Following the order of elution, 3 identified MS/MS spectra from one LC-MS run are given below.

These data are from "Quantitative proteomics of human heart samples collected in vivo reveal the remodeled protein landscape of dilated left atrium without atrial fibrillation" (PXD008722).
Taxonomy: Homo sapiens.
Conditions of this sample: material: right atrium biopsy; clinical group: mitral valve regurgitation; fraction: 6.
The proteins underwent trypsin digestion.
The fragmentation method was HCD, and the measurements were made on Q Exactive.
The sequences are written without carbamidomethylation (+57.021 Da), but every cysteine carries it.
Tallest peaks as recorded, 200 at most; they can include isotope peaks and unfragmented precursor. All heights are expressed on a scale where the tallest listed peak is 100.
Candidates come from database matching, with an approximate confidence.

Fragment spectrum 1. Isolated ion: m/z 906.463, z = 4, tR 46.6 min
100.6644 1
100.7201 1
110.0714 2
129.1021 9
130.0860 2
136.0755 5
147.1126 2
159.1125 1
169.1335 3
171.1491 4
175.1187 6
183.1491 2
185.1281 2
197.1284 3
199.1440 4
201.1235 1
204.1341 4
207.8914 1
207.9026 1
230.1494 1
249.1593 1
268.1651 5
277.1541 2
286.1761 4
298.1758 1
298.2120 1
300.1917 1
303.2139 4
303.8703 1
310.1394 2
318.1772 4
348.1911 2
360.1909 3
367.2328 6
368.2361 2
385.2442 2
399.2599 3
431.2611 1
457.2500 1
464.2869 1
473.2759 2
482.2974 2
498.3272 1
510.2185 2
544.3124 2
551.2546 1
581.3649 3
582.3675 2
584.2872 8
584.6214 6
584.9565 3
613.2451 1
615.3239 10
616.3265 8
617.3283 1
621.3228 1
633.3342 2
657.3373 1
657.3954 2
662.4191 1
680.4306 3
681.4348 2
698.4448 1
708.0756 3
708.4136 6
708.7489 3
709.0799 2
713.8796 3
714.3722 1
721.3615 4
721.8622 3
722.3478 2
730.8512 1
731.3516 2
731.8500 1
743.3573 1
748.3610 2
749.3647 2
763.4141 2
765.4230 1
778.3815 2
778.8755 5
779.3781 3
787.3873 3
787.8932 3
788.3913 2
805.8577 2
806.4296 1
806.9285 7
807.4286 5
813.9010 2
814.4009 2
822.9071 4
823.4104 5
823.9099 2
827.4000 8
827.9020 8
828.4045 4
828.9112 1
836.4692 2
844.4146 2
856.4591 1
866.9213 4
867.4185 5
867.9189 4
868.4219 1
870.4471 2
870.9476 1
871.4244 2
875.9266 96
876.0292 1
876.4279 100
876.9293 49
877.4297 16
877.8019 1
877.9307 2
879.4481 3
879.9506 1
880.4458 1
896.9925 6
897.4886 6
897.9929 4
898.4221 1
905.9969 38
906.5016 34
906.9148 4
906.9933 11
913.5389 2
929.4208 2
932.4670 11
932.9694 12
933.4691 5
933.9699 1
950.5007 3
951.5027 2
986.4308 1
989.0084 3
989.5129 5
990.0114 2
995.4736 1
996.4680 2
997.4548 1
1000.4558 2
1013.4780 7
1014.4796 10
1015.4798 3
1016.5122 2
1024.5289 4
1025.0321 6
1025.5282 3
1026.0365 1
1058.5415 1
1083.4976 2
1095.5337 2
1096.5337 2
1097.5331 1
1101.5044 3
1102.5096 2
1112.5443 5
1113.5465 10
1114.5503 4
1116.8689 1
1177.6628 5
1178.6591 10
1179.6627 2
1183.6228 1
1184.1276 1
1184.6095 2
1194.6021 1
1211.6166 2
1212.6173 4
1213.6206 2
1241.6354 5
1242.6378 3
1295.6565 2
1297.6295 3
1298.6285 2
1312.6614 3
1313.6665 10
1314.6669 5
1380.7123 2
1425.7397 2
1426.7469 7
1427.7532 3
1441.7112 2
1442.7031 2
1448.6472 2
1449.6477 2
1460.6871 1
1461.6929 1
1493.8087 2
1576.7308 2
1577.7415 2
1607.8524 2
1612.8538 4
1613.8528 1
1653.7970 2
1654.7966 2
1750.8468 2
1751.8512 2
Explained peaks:
175.1187,y1
303.2139,y2
765.4230,y6
950.5007,y8
1184.6095,y10
1241.6354,y11
621.3228,y11^2
1441.7112,y13
721.3615,y13^2
778.8755,y14^2
1653.7970,y15
827.4000,y15^2
1750.8468,y16
875.9266,y16^2
584.2872,y16^3
932.4670,y17^2
989.0084,y18^2
1024.5289,y19^2
743.3573,b7
1000.4558,b10
1101.5044,b11
551.2546,b11^2
1297.6295,b13
1460.6871,b14
730.8512,b14^2
787.3873,b15^2
822.9071,b16^2
879.4481,b17^2
866.9213,y16-H2O^2
867.4185,y16-NH3^2
1083.4976,b11-H2O
778.3815,b15-H2O^2
813.9010,b16-H2O^2
870.4471,b17-H2O^2
169.1335,int(PV-CO)
185.1281,int(LA)
197.1284,int(PV)
230.1494,int(TK)
249.1593,int(YL-CO)
277.1541,int(YL)
298.1758,int(TPV)
298.2120,int(LAL)
310.1394,int(PPD)
348.1911,int(YLA)
360.1909,int(PVY)
473.2759,int(PVYL)
510.2185,int(PPDAE)
544.3124,int(PVYLA)
613.2451,int(PEEGAE)
657.3954,int(PVYLAL)
110.0714,H immonium
136.0755,Y immonium
584.6214,y16^3 M+1
584.9565,y16^3 M+2
721.8622,y13^2 M+1
731.3516,b14^2 M+1
731.8500,b14^2 M+2
779.3781,y14^2 M+1
787.8932,b15^2 M+1
788.3913,b15^2 M+2
814.4009,b16-H2O^2 M+1
823.4104,b16^2 M+1
823.9099,b16^2 M+2
827.9020,y15^2 M+1
828.4045,y15^2 M+2
828.9112,y15^2 M+3
867.9189,y16-NH3^2 M+1
868.4219,y16-NH3^2 M+2
870.9476,b17-H2O^2 M+1
876.4279,y16^2 M+1
876.9293,y16^2 M+2
877.4297,y16^2 M+3
879.9506,b17^2 M+1
880.4458,b17^2 M+2
932.9694,y17^2 M+1
933.4691,y17^2 M+2
933.9699,y17^2 M+3
951.5027,y8 M+1
989.5129,y18^2 M+1
990.0114,y18^2 M+2
1025.0321,y19^2 M+1
1025.5282,y19^2 M+2
1026.0365,y19^2 M+3
1102.5096,b11 M+1
1242.6378,y11 M+1
1298.6285,b13 M+1
1442.7031,y13 M+1
1461.6929,b14 M+1
1654.7966,y15 M+1
1751.8512,y16 M+1
Match: ATKSPEEGAETPVYLALLPPDAEGPHGQFVSEKR picked at isotope +2
Confidence: highly likely, 90%
Also possible: none close
Intensity explained: 57%
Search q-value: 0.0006
Organism: Homo sapiens
Neutral mass: 3621.823 Da (M+2 peak)

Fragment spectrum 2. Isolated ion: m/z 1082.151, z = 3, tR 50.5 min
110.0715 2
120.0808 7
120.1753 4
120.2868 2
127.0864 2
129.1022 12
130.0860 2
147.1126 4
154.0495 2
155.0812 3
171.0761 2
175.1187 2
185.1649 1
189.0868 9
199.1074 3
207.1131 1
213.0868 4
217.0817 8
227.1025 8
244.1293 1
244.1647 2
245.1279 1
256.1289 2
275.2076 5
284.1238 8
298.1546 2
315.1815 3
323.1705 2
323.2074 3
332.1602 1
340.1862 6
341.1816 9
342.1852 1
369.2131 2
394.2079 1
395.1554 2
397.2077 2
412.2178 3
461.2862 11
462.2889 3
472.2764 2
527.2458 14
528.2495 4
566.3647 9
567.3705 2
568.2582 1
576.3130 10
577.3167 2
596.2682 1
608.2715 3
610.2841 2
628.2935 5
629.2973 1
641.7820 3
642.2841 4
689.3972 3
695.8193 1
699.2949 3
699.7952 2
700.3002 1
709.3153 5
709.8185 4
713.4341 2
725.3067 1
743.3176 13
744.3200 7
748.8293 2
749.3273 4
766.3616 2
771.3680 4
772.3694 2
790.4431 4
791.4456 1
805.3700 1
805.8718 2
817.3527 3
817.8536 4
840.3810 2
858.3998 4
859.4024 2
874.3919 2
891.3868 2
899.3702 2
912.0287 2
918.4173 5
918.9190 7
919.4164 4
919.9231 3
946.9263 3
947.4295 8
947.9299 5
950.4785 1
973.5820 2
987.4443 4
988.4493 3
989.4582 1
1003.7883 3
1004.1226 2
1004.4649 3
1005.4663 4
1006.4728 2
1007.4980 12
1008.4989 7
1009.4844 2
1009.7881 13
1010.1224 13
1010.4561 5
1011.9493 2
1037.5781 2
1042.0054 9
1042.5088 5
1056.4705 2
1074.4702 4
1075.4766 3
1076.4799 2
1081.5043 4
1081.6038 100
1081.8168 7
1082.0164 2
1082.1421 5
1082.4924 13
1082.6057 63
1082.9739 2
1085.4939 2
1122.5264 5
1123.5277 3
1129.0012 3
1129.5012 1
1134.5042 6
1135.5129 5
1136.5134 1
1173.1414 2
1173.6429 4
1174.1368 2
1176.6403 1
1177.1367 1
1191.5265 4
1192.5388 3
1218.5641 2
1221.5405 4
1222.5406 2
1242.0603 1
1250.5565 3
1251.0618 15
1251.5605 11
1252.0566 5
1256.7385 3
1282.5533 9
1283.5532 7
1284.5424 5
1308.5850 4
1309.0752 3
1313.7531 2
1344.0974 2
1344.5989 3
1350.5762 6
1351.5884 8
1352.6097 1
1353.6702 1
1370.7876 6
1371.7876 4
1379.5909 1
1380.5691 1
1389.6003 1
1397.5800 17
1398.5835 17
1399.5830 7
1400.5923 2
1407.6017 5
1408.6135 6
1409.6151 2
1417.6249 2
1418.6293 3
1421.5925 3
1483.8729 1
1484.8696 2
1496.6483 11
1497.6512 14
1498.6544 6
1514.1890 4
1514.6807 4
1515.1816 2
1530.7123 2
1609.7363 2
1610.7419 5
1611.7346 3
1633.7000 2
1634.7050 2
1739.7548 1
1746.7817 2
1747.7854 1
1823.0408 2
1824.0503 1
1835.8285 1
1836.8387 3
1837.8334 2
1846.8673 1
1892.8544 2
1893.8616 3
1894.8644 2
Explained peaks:
147.1126,y1
275.2076,y2
461.2862,y3
576.3130,y4
689.3972,y5
790.4431,y6
950.4785,y7
1007.4980,y8
1122.5264,y9
1282.5533,y10
641.7820,y10^2
1397.5800,y11
699.2949,y11^2
1496.6483,y12
748.8293,y12^2
1609.7363,y13
805.3700,y13^2
1835.8285,y15
918.4173,y15^2
1892.8544,y16
946.9263,y16^2
1250.5565,y21^2
217.0817,b2
628.2935,b6
743.3176,b7
840.3810,b8
987.4443,b9
1074.4702,b10
1221.5405,b11
1350.5762,b12
1407.6017,b13
1633.7000,b15
817.3527,b15^2
1746.7817,b16
129.1022,y1-H2O
130.0860,y1-NH3
610.2841,b6-H2O
725.3067,b7-H2O
1056.4705,b10-H2O
1389.6003,b13-H2O
189.0868,a2
284.1238,int(ADP)
332.1602,int(PFS)
340.1862,int(PEI)
341.1816,int(PDK)
397.2077,int(GPEI)
412.2178,int(PDKA)
527.2458,int(PDKAD)
608.2715,int(PFSFE)
120.0808,F immonium
342.1852,int(PDK) M+1
462.2889,y3 M+1
528.2495,int(PDKAD) M+1
577.3167,y4 M+1
629.2973,b6 M+1
642.2841,y10^2 M+1
699.7952,y11^2 M+1
700.3002,y11^2 M+2
744.3200,b7 M+1
749.3273,y12^2 M+1
791.4456,y6 M+1
805.8718,y13^2 M+1
817.8536,b15^2 M+1
918.9190,y15^2 M+1
919.4164,y15^2 M+2
919.9231,y15^2 M+3
947.4295,y16^2 M+1
947.9299,y16^2 M+2
988.4493,b9 M+1
989.4582,b9 M+2
1008.4989,y8 M+1
1075.4766,b10 M+1
1076.4799,b10 M+2
1123.5277,y9 M+1
1222.5406,b11 M+1
1251.0618,y21^2 M+1
1251.5605,y21^2 M+2
1252.0566,y21^2 M+3
1283.5532,y10 M+1
1351.5884,b12 M+1
1398.5835,y11 M+1
1399.5830,y11 M+2
1400.5923,y11 M+3
1408.6135,b13 M+1
1409.6151,b13 M+2
1497.6512,y12 M+1
1498.6544,y12 M+2
1610.7419,y13 M+1
1611.7346,y13 M+2
1634.7050,b15 M+1
1747.7854,b16 M+1
1836.8387,y15 M+1
1837.8334,y15 M+2
1893.8616,y16 M+1
1894.8644,y16 M+2
Match: SEPDKADPFSFEGPEIVDCDGCTIDWKK picked at isotope +2
Confidence: almost certain, 99%
Also possible: none close
Intensity explained: 50%
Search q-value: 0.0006
Organism: Homo sapiens
Neutral mass: 3243.431 Da (M+2 peak)

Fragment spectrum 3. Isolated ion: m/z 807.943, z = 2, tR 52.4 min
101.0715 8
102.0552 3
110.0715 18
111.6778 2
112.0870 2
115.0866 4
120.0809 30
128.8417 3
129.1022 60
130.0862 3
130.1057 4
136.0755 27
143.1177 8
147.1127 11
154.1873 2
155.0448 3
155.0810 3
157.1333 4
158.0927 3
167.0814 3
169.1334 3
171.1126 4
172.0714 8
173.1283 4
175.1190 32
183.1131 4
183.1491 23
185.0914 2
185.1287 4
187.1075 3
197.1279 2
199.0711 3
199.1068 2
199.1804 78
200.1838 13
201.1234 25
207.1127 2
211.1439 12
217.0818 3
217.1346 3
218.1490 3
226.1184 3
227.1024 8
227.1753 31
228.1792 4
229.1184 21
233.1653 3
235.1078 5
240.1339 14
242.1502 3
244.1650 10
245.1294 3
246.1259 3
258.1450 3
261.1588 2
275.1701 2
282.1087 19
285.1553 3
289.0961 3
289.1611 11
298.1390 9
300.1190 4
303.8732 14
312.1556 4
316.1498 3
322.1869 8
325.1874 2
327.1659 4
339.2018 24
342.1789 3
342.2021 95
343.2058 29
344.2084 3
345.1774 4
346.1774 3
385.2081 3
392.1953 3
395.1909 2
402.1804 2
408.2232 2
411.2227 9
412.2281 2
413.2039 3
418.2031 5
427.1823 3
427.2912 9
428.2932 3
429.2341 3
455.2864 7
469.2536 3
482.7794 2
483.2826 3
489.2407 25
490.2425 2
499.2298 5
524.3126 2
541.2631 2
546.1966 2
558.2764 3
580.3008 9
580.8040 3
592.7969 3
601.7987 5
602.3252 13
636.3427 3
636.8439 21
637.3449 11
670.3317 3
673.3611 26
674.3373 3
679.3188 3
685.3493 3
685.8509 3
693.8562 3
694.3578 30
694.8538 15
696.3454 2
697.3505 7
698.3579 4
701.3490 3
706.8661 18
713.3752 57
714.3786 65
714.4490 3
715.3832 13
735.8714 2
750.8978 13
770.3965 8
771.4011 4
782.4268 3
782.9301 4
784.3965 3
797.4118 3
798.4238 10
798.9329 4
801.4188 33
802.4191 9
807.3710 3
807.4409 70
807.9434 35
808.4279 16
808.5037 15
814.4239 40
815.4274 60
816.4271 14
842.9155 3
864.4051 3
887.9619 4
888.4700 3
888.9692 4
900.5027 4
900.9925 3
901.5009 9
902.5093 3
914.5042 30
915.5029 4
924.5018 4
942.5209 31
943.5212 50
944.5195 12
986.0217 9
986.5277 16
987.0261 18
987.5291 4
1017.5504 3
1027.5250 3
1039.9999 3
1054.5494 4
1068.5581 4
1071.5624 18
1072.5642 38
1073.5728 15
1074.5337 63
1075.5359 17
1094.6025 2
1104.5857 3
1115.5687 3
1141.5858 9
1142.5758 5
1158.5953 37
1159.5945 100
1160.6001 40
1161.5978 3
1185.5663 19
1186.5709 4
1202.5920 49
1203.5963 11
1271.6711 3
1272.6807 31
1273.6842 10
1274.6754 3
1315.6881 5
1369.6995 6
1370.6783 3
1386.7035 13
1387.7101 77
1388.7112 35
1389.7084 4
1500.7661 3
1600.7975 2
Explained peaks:
175.1190,y1
322.1869,y2
469.2536,y3
713.3752,y5
814.4239,y6
942.5209,y7
1071.5624,y8
1158.5953,y9
1271.6711,y10
636.3427,y10^2
1386.7035,y11
693.8562,y11^2
227.1753,b2
342.2021,b3
455.2864,b4
900.5027,b8
158.0927,y1-NH3
696.3454,y5-NH3
924.5018,y7-H2O
685.3493,y11-NH3^2
524.3126,b5-H2O
782.4268,b7-NH3
199.1804,a2
427.2912,a4
798.4238,precursor-NH3^2
298.1390,int(DLS-H2O)
316.1498,int(DLS)
327.1659,int(SEK-H2O)
345.1774,int(SEK)
346.1774,int(TPF)
392.1953,int(PFF)
429.2341,int(IDLS)
102.0552,E immonium
112.0870,R-NH3 immonium
120.0809,F immonium
200.1838,a2 M+1
228.1792,b2 M+1
343.2058,b3 M+1
344.2084,b3 M+2
428.2932,a4 M+1
636.8439,y10^2 M+1
637.3449,y10^2 M+2
685.8509,y11-NH3^2 M+1
694.3578,y11^2 M+1
694.8538,y11^2 M+2
697.3505,y5-NH3 M+1
698.3579,y5-NH3 M+2
714.3786,y5 M+1
715.3832,y5 M+2
815.4274,y6 M+1
816.4271,y6 M+2
901.5009,b8 M+1
902.5093,b8 M+2
943.5212,y7 M+1
944.5195,y7 M+2
1072.5642,y8 M+1
1073.5728,y8 M+2
1159.5945,y9 M+1
1160.6001,y9 M+2
1161.5978,y9 M+3
1272.6807,y10 M+1
1273.6842,y10 M+2
1387.7101,y11 M+1
1388.7112,y11 M+2
1389.7084,y11 M+3
Match: LIDLSEKTPFFFR picked at isotope +2
Confidence: almost certain, 99%
Also possible: none close
Intensity explained: 53%
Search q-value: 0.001
Organism: Homo sapiens
Neutral mass: 1613.871 Da (M+2 peak)